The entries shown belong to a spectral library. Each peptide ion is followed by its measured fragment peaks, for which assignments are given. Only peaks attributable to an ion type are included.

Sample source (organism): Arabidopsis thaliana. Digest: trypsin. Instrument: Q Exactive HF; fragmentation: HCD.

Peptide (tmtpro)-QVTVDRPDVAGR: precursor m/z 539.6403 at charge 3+
(402.246 999) (y4),(305.214 756) (cleaved tag),(175.119 599) (y1),(614.326 580) (y6),(385.717 481) (y7++),(433.273 308) (b1)
(608.338 300) (b8++),(158.093 250) (y1-NH3),(112.087 247) (immonium R-NH3),(232.141 155) (y2),(868.431 139) (y8-NH3),(101.072 135) (immonium Q)
(633.388 126) (b3),(215.114 119) (y2-NH3),(753.397 119) (y7-NH3),(303.177 114) (y3),(517.273 108) (y5)
Match probability: 0.99

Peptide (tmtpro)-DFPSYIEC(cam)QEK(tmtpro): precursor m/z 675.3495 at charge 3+
(136.076 999) (immonium Y),(451.320 591) (y1),(567.311 327) (b2),(733.384 316) (b4-H2O),(420.241 284) (b1),(914.457 275) (b5)
(751.394 274) (b4),(580.363 260) (y2),(305.214 258) (cleaved tag),(120.081 217) (immonium F),(886.463 151) (a5),(102.056 101) (immonium E)
(392.246 98) (a1),(539.316 87) (a2),(691.395 87) (y3-NH3),(868.453 87) (y4),(708.422 71) (y3),(289.096 63) (int(C(cam)Q))
(896.446 63) (b5-H2O)
Match probability: 0.99

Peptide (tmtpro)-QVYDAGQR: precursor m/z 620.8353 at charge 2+
(431.236 999) (y4),(175.119 336) (y1),(532.342 274) (b2),(810.431 204) (b4),(433.273 197) (b1),(305.214 150) (cleaved tag)
(695.407 112) (b3),(101.071 87) (immonium Q),(158.092 78) (y1-NH3),(414.209 65) (y4-NH3),(136.076 65) (immonium Y),(112.087 64) (immonium R-NH3)
(808.395 61) (y7),(360.199 57) (y3),(186.087 50) (int(GQ)),(709.325 41) (y6),(286.151 39) (y2-NH3),(546.262 38) (y5)
(405.279 37) (a1),(343.172 35) (y3-NH3),(938.489 35) (b6),(881.470 35) (b5),(529.236 34) (y5-NH3),(279.098 29) (int(YD))
Match probability: 0.99

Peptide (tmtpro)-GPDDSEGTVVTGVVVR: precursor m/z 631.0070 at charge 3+
(729.460 999) (y7),(175.119 646) (y1),(689.341 619) (b4),(529.345 461) (y5),(102.055 460) (immonium E),(776.373 359) (b5)
(362.235 339) (b1),(574.315 331) (b3),(758.362 326) (b5-H2O),(1045.473 292) (b8-H2O),(828.528 257) (y8),(905.415 236) (b6)
(305.214 201) (cleaved tag),(986.596 181) (y10),(357.212 157) (int(GTVV)),(962.435 156) (b7),(258.145 152) (int(GTV)),(199.071 130) (int(SE-H2O))
(158.092 124) (y1-NH3),(201.123 115) (int(TV)),(173.128 114) (int(TV-CO)),(240.134 110) (int(GTV-H2O)),(217.082 109) (int(SE)),(171.149 104) (int(VV-CO))
(257.161 100) (y2-NH3),(373.255 96) (y3),(199.144 96) (int(VV)),(159.076 91) (int(GT)),(1063.483 83) (b8),(356.230 81) (y3-NH3)
(472.324 78) (y4),(929.576 70) (y9),(274.187 63) (y2),(968.589 63) (y10-H2O),(613.367 62) (y6-NH3),(112.087 53) (immonium R-NH3)
(141.066 52) (int(GT-H2O))
Match probability: 0.99